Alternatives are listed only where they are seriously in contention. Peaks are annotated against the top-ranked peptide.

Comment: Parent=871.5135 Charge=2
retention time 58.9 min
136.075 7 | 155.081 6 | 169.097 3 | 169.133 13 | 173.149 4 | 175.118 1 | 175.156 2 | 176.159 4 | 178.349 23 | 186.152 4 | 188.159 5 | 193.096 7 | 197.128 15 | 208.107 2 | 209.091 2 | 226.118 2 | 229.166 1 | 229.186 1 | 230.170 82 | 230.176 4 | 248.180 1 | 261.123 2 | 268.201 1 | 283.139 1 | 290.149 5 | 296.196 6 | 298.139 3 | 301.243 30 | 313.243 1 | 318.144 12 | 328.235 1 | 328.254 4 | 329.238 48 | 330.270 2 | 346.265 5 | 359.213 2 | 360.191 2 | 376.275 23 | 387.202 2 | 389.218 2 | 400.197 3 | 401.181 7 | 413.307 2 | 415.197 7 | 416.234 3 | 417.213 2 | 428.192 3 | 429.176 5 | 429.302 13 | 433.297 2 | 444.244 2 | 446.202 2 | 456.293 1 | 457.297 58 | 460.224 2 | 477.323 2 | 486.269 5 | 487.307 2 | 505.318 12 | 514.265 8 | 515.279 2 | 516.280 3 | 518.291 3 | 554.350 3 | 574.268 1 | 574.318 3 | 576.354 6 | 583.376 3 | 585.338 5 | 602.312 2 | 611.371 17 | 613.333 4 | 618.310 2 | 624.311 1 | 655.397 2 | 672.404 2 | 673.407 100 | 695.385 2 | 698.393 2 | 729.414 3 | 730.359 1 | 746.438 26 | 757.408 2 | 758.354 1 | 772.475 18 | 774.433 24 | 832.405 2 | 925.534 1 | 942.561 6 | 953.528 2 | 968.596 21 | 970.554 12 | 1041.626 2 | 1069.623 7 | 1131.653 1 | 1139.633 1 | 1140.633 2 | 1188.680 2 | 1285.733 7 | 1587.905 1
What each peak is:
| m/z | ion |
|---|---|
| 136.08 | Y immonium |
| 155.08 | internal-PG |
| 169.10 | internal-PA |
| 169.13 | internal-PV-CO |
| 197.13 | internal-PV |
| 226.12 | internal-QP |
| 230.17 | intact tag |
| 261.12 | internal-YP |
| 283.14 | internal-QPG |
| 296.20 | internal-PVV |
| 298.14 | internal-PAE |
| 301.24 | a1 |
| 318.14 | internal-PGY |
| 329.24 | b1 |
| 360.19 | internal-YPV |
| 376.28 | y1 |
| 415.20 | internal-PGYP |
| 417.21 | internal-GYPV |
| 429.30 | a2 |
| 446.20 | internal-QPGY |
| 457.30 | b2 |
| 487.31 | y2-H2O |
| 505.32 | y2 |
| 514.27 | internal-PGYPV |
| 554.35 | b3 |
| 576.35 | y3 |
| 583.38 | a4 |
| 611.37 | b4 |
| 613.33 | internal-PGYPVV |
| 655.40 | y4-H2O |
| 673.41 | y4 |
| 698.39 | y11-H2O^2+ |
| 746.44 | a5 |
| 757.41 | b5-NH3 |
| 772.48 | y5 |
| 774.43 | b5 |
| 942.56 | a7 |
| 953.53 | b7-NH3 |
| 968.60 | y7 |
| 970.55 | b7 |
| 1041.63 | a8 |
| 1069.62 | b8 |
| 1131.65 | y8 |
| 1188.68 | y9 |
| 1285.73 | y10 |
Plausible peptides:
1) [TMT6plex]-VQPGYPVVPAEK[TMT6plex] [99%]
Modified residues: a TMT 6/10/11-plex tag on the N-terminus and a TMT 6/10/11-plex tag on K12; Calculated monoisotopic mass: 1741.0180 Da; Precursor mass error: -3.2 ppm; Backbone bonds with an ion: 10 of 11; Source protein: A-kinase anchor protein 1, mitochondrial (AKAP1, Q92667); Residues: 178-189; Taxon: Homo sapiens; Neutral mass: 1741.012 Da; Order taken from the database: P6-V7

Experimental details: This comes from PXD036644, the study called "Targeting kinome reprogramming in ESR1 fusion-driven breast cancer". Species in the dataset: Homo sapiens and Mus musculus. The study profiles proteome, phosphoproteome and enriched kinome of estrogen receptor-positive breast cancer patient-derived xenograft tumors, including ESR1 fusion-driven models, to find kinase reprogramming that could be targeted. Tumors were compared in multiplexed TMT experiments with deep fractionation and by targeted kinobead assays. Recorded for this sample: material: patient-derived xenograft tumor; clinical group: ER-positive breast cancer; fraction: 05. Proteins were digested with trypsin. Spectra from LTQ Orbitrap, fragmentation method HCD.